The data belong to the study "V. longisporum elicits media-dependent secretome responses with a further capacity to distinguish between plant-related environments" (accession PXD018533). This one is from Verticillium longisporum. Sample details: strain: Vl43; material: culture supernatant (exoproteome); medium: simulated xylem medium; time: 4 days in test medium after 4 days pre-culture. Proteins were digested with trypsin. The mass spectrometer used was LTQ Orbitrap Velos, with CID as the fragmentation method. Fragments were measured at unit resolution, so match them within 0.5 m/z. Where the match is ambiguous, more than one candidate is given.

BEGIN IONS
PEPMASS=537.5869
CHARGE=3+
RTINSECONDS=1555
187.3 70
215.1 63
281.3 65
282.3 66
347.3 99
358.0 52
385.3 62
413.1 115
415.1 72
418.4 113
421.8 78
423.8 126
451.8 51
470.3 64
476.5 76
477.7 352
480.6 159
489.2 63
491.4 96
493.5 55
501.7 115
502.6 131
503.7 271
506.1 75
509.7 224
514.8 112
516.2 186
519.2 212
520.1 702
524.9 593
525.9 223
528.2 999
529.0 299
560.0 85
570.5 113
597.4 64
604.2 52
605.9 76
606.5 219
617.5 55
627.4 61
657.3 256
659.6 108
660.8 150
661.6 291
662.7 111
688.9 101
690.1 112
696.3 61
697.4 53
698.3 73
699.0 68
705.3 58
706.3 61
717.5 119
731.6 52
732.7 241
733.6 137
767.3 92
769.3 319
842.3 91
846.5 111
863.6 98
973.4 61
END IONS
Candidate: TLEQGQGQYDC[Carbamidomethyl]LAK
How sure: 0.99
Mods: carbamidomethylation on C11
Formula: C67H107N19O25S
Precursor mass error: -1.1 ppm
Intensity explained: 22%
Cleavages seen: 7 of 13
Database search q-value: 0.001
Neutral mass: 1609.739 Da
Order taken from the database: T1-L2, E3-Q4, G5-Q6, G7-Q8, C11-A13
Peak identities: b2 = 215.1, y6 2+ = 385.3, b8 2+ = 421.8, y8 2+ = 477.7, y4 = 491.4, b9 2+ = 503.7, y10 2+ = 570.5, b6 = 657.3, b7-H2O = 696.3, y12 2+ = 699.0, b13 2+ = 732.7, y6 = 769.3, b8 = 842.3